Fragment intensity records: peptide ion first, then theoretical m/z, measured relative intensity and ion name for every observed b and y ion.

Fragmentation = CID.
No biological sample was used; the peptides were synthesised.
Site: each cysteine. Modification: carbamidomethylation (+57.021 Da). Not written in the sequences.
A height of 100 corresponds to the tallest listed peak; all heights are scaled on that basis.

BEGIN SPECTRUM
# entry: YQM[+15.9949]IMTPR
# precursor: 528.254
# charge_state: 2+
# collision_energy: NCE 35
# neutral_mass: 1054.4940
175.1190 Th / 21 <y1>
272.1717 Th / 23 <y2>
292.1292 Th / 40 <b2>
309.1756 Th / 1 <y5²⁺>
373.2194 Th / 45 <y3>
382.6933 Th / 3 <y6²⁺>
439.1646 Th / 20 <b3>
446.7226 Th / 10 <y7²⁺>
504.2599 Th / 34 <y4>
552.2487 Th / 12 <b4>
617.3439 Th / 38 <y5>
683.2891 Th / 25 <b5>
764.3793 Th / 100 <y6>
784.3368 Th / 10 <b6>
881.3896 Th / 1 <b7>
892.4379 Th / 2 <y7>
END SPECTRUM

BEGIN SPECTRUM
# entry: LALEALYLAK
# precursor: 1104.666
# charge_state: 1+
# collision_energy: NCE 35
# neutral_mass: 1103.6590
331.2340 Th / 2 <y3>
427.2551 Th / 3 <b4>
494.2973 Th / 26 <y4>
498.2922 Th / 18 <b5>
607.3813 Th / 12 <y5>
611.3763 Th / 23 <b6>
678.4185 Th / 22 <y6>
774.4396 Th / 100 <b7>
807.4611 Th / 8 <y7>
887.5237 Th / 39 <b8>
920.5452 Th / 11 <y8>
958.5608 Th / 37 <b9>
991.5823 Th / 4 <y9>
END SPECTRUM

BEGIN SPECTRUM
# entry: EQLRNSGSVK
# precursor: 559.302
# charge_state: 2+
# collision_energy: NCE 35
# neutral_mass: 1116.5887
239.1370 Th / 1 <y5²⁺>
246.1812 Th / 8 <y2>
258.1085 Th / 4 <b2>
296.1585 Th / 1 <y6²⁺>
333.2133 Th / 4 <y3>
364.6879 Th / 3 <b6²⁺>
371.1925 Th / 2 <b3>
390.2347 Th / 11 <y4>
393.1987 Th / 4 <b7²⁺>
430.7511 Th / 12 <y8²⁺>
436.7147 Th / 8 <b8²⁺>
477.2667 Th / 16 <y5>
486.2489 Th / 30 <b9²⁺>
494.7803 Th / 85 <y9²⁺>
527.2936 Th / 59 <b4>
591.3097 Th / 15 <y6>
641.3365 Th / 8 <b5>
728.3686 Th / 12 <b6>
747.4108 Th / 23 <y7>
785.3900 Th / 16 <b7>
860.4948 Th / 15 <y8>
872.4221 Th / 42 <b8>
971.4905 Th / 100 <b9>
988.5534 Th / 3 <y9>
END SPECTRUM

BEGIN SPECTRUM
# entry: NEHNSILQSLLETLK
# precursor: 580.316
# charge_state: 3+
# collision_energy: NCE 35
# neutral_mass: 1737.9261
181.1259 Th / 1 <y3²⁺>
191.0795 Th / 1 <b3²⁺>
244.0928 Th / 1 <b2>
260.1969 Th / 1 <y2>
291.6170 Th / 1 <b5²⁺>
348.1590 Th / 5 <b6²⁺>
358.7313 Th / 2 <y6²⁺>
361.2445 Th / 6 <y3>
404.7010 Th / 15 <b7²⁺>
466.2766 Th / 1 <y8²⁺>
468.7303 Th / 20 <b8²⁺>
490.2871 Th / 25 <y4>
495.1946 Th / 10 <b4>
512.2463 Th / 15 <b9²⁺>
522.8186 Th / 10 <y9²⁺>
568.7884 Th / 100 <b10²⁺>
582.2267 Th / 1 <b5>
603.3712 Th / 75 <y5>
625.3304 Th / 14 <b11²⁺>
689.8517 Th / 9 <b12²⁺>
695.3107 Th / 22 <b6>
716.4553 Th / 24 <y6>
740.3755 Th / 3 <b13²⁺>
748.4276 Th / 1 <y13²⁺>
796.9175 Th / 6 <b14²⁺>
803.4873 Th / 40 <y7>
808.3948 Th / 17 <b7>
812.9489 Th / 1 <y14²⁺>
931.5459 Th / 16 <y8>
936.4534 Th / 5 <b8>
1023.4854 Th / 2 <b9>
1044.6299 Th / 3 <y9>
1136.5695 Th / 1 <b10>
1157.7140 Th / 1 <y10>
END SPECTRUM

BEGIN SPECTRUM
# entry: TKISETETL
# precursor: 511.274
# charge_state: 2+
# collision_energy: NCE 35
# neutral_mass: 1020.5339
230.1499 Th / 61 <b2>
233.1496 Th / 60 <y2>
280.1579 Th / 1 <b5²⁺>
343.2340 Th / 28 <b3>
362.1922 Th / 14 <y3>
395.2031 Th / 3 <b7²⁺>
430.2660 Th / 40 <b4>
445.7269 Th / 77 <b8²⁺>
463.2399 Th / 54 <y4>
559.3086 Th / 100 <b5>
592.2825 Th / 23 <y5>
660.3563 Th / 36 <b6>
679.3145 Th / 27 <y6>
789.3989 Th / 84 <b7>
792.3986 Th / 94 <y7>
890.4465 Th / 87 <b8>
920.4935 Th / 1 <y8>
END SPECTRUM

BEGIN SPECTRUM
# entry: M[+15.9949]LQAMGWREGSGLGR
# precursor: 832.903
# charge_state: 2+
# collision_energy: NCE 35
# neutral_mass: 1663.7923
232.1404 Th / 2 <y2>
261.1267 Th / 3 <b2>
338.1747 Th / 4 <y7²⁺>
345.2245 Th / 17 <y3>
389.1853 Th / 3 <b3>
402.2459 Th / 22 <y4>
416.2252 Th / 7 <y8²⁺>
460.2224 Th / 8 <b4>
489.2780 Th / 14 <y5>
509.2649 Th / 19 <y9²⁺>
537.7756 Th / 13 <y10²⁺>
546.2994 Th / 100 <y6>
560.2573 Th / 13 <b9²⁺>
591.2629 Th / 10 <b5>
603.2958 Th / 16 <y11²⁺>
632.2841 Th / 7 <b11²⁺>
648.2844 Th / 9 <b6>
660.7948 Th / 34 <b12²⁺>
675.3420 Th / 52 <y7>
702.8437 Th / 45 <y13²⁺>
717.3369 Th / 9 <b13²⁺>
745.8476 Th / 10 <b14²⁺>
759.3857 Th / 23 <y14²⁺>
990.4648 Th / 15 <b8>
1017.5225 Th / 3 <y9>
1074.5439 Th / 9 <y10>
1119.5074 Th / 79 <b9>
1176.5288 Th / 15 <b10>
1205.5844 Th / 12 <y11>
1263.5609 Th / 8 <b11>
1276.6215 Th / 25 <y12>
1320.5824 Th / 9 <b12>
1404.6801 Th / 10 <y13>
1433.6664 Th / 3 <b13>
1490.6879 Th / 22 <b14>
END SPECTRUM

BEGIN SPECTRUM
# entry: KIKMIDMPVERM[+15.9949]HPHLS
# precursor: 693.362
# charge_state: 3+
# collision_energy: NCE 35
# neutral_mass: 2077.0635
219.1339 Th / 1 <y2>
227.1264 Th / 1 <y4²⁺>
242.1863 Th / 3 <b2>
251.1645 Th / 1 <b4²⁺>
356.1928 Th / 3 <y3>
365.2200 Th / 1 <b6²⁺>
369.1736 Th / 1 <y6²⁺>
370.2813 Th / 2 <b3>
430.7403 Th / 1 <b7²⁺>
447.2242 Th / 3 <y7²⁺>
453.2456 Th / 11 <y4>
479.2666 Th / 2 <b8²⁺>
501.3217 Th / 3 <b4>
561.2797 Th / 2 <y9²⁺>
590.3045 Th / 7 <y5>
593.3221 Th / 4 <b10²⁺>
609.8060 Th / 7 <y10²⁺>
614.4058 Th / 5 <b5>
675.3263 Th / 100 <y11²⁺>
729.4327 Th / 28 <b6>
732.8398 Th / 7 <y12²⁺>
737.3399 Th / 2 <y6>
789.3818 Th / 9 <y13²⁺>
813.4199 Th / 33 <b13²⁺>
854.9020 Th / 32 <y14²⁺>
860.4733 Th / 3 <b7>
893.4410 Th / 1 <y7>
918.9495 Th / 27 <y15²⁺>
930.4757 Th / 8 <b15²⁺>
957.5260 Th / 1 <b8>
975.4915 Th / 31 <y16²⁺>
1022.4836 Th / 1 <y8>
1056.5944 Th / 1 <b9>
1121.5520 Th / 1 <y9>
1185.6370 Th / 2 <b10>
1218.6049 Th / 1 <y10>
1349.6453 Th / 1 <y11>
1464.6722 Th / 1 <y12>
1488.7736 Th / 1 <b12>
END SPECTRUM